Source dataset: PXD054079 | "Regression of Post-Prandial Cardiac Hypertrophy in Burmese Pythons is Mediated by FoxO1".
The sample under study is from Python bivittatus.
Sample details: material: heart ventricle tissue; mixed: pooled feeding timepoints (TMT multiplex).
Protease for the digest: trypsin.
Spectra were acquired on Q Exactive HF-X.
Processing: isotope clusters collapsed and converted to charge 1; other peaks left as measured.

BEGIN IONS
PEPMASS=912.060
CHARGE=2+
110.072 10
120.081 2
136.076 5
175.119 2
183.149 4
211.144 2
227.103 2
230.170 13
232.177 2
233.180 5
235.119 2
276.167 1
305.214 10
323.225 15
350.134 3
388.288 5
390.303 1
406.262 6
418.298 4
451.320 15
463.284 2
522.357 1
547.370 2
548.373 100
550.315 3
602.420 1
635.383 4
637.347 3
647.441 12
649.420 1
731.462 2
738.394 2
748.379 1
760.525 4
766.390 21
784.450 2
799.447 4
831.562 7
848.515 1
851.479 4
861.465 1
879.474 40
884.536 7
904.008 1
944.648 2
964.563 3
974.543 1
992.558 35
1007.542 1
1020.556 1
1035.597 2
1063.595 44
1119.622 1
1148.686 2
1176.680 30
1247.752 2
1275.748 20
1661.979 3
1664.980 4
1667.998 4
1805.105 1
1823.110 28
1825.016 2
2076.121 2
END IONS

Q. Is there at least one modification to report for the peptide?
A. Yes, a TMTpro tag on the N-terminus and a TMTpro tag on K12.

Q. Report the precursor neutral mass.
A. The neutral mass is 1822.105 Da, from (m/z − 1.00728) × 2.

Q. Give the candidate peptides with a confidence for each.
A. (tmtpro)-TGSSELIALVPK(tmtpro) (confidence 99%)

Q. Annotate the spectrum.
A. 305.214 tag ion; 406.262 b1; 451.320 y1; 463.284 b2; 548.373 y2; 550.315 b3; 637.347 b4; 647.441 y3; 738.394 a5; 748.379 b5-18; 760.525 y4; 766.390 b5; 831.562 y5; 851.479 a6; 861.465 b6-18; 879.474 b6; 944.648 y6; 964.563 a7; 974.543 b7-18; 992.558 b7; 1035.597 a8; 1063.595 b8; 1148.686 a9; 1176.680 b9; 1247.752 a10; 1275.748 b10; 1823.110 precursor

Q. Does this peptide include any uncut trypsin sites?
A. Zero missed sites.

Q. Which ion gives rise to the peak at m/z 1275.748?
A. The peak at m/z 1275.748 comes from b10, that is, the first 10 residues (TGSSELIALV), charge 1+.